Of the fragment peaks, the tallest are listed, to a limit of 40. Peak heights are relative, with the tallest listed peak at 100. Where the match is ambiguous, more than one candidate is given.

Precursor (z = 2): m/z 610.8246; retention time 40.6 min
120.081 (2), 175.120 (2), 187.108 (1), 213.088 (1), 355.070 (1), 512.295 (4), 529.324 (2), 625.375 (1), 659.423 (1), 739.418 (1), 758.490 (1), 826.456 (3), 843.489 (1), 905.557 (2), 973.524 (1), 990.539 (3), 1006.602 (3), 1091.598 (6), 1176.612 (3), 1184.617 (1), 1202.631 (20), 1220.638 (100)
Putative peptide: ETFSNLPRTR - 0.99
Molecular formula: C52H85N17O17 | Calculated monoisotopic mass: 1219.6309 Da | Measured neutral mass: 1219.635 Da
Matched peaks: immonium F 120.08 | y1 175.12 | b2-H2O 213.09 | y4-NH3 512.30 | y4 529.32 | y5-NH3 625.38 | y6-NH3 739.42 | y7-NH3 826.46 | y7 843.49 | y8-NH3 973.52 | y8 990.54 | y9 1091.60 | p 1220.64
Probably co-isolated: DVTFVVEKKR, charge 2, m/z 610.85; its peaks: y5 659.42 | y6 758.49 | y7 905.56 | y8 1006.60

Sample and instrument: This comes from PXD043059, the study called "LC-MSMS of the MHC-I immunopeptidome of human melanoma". The sample was obtained from Homo sapiens. Experimental condition: extract: MHC class I immunoprecipitated peptides. No protease step here; the peptides were measured undigested. Data acquired on orbitrap.